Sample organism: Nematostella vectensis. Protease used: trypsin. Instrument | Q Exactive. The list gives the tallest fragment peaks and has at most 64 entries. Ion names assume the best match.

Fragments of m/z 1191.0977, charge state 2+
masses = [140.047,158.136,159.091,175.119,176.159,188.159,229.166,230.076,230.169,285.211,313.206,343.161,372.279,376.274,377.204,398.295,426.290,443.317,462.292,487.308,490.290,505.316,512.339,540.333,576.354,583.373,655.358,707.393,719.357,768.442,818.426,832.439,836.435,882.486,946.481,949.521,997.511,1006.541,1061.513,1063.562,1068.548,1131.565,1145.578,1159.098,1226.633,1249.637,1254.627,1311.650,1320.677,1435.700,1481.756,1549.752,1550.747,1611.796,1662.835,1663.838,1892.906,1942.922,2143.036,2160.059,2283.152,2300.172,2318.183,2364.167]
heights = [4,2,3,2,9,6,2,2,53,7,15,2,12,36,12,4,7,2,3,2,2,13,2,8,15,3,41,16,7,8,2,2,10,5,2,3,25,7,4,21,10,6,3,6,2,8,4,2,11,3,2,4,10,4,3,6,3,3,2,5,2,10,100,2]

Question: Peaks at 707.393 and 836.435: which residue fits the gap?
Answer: The match is glutamate (E): gap 129.042, residue mass 129.043.

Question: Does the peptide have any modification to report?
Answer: Yes. To be listed: a TMT 6/10/11-plex tag on the N-terminus, oxidation on M1 and a TMT 6/10/11-plex tag on K17.

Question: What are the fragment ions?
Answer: 376.274 [y1] | 505.316 [y2] | 576.354 [y3] | 707.393 [y4] | 836.435 [y5] | 949.521 [y6] | 1006.541 [y7] | 1063.562 [y8] | 1249.637 [y9] | 1320.677 [y10] | 1435.700 [y11] | 1549.752 [y12] | 1662.835 [y13] | 377.204 [b1] | 490.290 [b2] | 719.357 [b4] | 832.439 [b5] | 946.481 [b6] | 1061.513 [b7] | 487.308 [y2-18] | 818.426 [y5-18] | 426.290 [b2-64] | 540.333 [b3-64] | 655.358 [b4-64] | 768.442 [b5-64] | 882.486 [b6-64] | 997.511 [b7-64] | 1068.548 [b8-64] | 1254.627 [b9-64] | 1311.650 [b10-64] | 1481.756 [b12-64] | 462.292 [a2] | 1159.098 [parent-64^2] | 343.161 [int IND] | 159.091 [Imm-W] | 230.169 [intact tag]

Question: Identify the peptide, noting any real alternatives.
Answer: (+229.16)-M(+15.99)INDINDAWGGLEMAEK(+229.16)
Chance of being right: 99%

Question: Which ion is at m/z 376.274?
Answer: Ion: y1. m/z: 376.274. Corresponds to the last residue (K), charge 1+.